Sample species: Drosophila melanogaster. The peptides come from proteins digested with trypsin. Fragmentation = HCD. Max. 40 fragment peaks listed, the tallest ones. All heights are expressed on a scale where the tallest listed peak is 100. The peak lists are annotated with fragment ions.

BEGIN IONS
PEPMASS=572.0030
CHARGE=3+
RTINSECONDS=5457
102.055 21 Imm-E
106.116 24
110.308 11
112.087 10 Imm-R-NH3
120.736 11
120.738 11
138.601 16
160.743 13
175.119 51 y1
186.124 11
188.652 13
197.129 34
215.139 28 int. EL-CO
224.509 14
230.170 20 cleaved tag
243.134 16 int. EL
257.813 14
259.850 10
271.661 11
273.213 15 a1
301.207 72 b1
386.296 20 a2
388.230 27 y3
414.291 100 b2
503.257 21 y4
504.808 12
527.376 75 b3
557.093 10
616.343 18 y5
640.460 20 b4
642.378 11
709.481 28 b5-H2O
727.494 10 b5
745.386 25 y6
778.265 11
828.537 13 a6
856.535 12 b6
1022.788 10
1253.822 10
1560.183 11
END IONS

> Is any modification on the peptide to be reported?
Yes. Modification(s): a TMT 6/10/11-plex tag on the N-terminus.

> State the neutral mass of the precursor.
Mass (neutral) 1712.987 Da, computed as (m/z − 1.00728) × 3.

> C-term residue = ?
R, arginine.

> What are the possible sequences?
[+229.1629]-ALLLSELEIDNVR
Confidence in the match: 99%

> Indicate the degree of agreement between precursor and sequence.
The calculated m/z is 572.0031, so the error is -0.2 ppm.

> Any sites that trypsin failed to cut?
No site was missed.

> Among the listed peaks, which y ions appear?
y1, y3, y4, y5 and y6.

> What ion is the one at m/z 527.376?
m/z 527.376 = b3; the first 3 residues (ALL), charge 1+.